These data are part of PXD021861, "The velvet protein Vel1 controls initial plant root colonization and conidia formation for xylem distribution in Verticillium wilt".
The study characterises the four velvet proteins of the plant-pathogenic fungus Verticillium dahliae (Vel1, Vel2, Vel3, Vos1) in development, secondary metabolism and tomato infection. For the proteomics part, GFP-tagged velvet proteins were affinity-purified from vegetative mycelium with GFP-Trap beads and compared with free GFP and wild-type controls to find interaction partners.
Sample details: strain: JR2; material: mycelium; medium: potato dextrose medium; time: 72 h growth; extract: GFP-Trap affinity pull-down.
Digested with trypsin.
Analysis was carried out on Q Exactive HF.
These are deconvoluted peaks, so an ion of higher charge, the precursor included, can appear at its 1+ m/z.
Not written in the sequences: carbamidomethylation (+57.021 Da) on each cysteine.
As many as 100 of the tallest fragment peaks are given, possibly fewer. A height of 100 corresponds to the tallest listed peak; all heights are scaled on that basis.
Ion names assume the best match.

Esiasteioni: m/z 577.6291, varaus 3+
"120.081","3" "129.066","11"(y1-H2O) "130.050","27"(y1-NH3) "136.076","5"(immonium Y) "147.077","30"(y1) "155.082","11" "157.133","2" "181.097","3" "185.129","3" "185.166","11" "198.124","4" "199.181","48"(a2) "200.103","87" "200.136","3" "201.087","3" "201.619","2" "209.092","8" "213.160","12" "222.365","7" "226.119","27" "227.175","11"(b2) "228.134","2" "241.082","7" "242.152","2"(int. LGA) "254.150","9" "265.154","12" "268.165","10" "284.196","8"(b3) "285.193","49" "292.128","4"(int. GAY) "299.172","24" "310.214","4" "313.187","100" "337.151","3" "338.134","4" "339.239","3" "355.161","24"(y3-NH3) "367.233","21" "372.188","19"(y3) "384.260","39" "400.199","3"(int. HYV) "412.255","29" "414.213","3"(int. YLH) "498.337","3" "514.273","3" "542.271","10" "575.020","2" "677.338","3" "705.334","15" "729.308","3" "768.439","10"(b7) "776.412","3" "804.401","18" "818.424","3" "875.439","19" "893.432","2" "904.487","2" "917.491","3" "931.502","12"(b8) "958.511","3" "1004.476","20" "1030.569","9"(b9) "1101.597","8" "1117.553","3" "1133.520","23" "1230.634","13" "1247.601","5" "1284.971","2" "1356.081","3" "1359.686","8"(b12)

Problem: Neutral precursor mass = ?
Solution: 1729.865 Da, found by subtracting 1.00728 from the m/z and multiplying the difference by 3.

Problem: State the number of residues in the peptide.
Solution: 15 amino acid residues.

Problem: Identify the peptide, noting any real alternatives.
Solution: {"LLGAYLHYVAEEPQQ": "99%"}

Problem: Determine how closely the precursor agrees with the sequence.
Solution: Calculated m/z 577.6298 implies an error of -1.2 ppm.

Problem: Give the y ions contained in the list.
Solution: y1 and y3.

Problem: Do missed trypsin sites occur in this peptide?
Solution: Zero.

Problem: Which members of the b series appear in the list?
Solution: b2, b3, b7, b8, b9 and b12.